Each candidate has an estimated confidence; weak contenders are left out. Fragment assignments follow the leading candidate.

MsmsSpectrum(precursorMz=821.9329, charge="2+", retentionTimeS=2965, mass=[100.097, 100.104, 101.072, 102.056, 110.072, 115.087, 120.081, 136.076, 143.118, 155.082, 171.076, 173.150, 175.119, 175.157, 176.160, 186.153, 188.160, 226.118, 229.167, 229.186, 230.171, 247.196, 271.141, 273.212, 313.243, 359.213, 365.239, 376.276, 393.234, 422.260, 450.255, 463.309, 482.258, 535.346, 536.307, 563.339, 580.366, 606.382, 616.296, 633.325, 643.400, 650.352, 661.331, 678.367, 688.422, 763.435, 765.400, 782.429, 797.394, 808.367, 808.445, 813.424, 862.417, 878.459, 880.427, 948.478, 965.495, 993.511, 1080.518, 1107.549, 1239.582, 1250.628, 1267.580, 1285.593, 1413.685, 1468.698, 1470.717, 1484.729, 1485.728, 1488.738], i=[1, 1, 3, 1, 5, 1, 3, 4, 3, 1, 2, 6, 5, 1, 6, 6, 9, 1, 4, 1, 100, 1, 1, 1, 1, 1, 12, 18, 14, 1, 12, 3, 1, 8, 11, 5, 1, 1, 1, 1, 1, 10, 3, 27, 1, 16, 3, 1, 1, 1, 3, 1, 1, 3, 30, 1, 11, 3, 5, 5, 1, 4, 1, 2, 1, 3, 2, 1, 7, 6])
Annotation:
y1 +K[+229.1629] 376.28
y2 +C[+57.0215] 536.31
y3 +N 650.35
y4 +L 763.44
y5 +D 878.46
y6 +S 965.50
y7 +D 1080.52
y9 +GL 1250.63
b1 +[+229.1629]-Y 393.23
b2 +G 450.26
b3 +L 563.34
b4 +D 678.37
b5 +S 765.40
b6 +D 880.43
b7 +L 993.51
b8 +N 1107.55
b9 +C[+57.0215] 1267.58
y3-NH3 633.33
b6-H2O 862.42
a1 365.24
a2 422.26
a3 535.35
a9 1239.58
p-NH3(2+) 813.42
Y immonium 136.08
intact tag 230.17
Best match: [+229.1629]-YGLDSDLNC[+57.0215]K[+229.1629] - 99%
Modified residues: a TMT 6/10/11-plex tag on the N-terminus, carbamidomethylation on C9 and a TMT 6/10/11-plex tag on K10
Chemical formula: C65[13C]8H117N15[15N]2O23S
Matched intensity: 73%
Observed mass: 1641.851 Da

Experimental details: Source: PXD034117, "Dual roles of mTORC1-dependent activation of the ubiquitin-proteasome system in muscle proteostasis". Species sampled: Mus musculus. Experimental condition: material: skeletal muscle. Digestion of the proteins employed trypsin. The instrument was Q Exactive HF.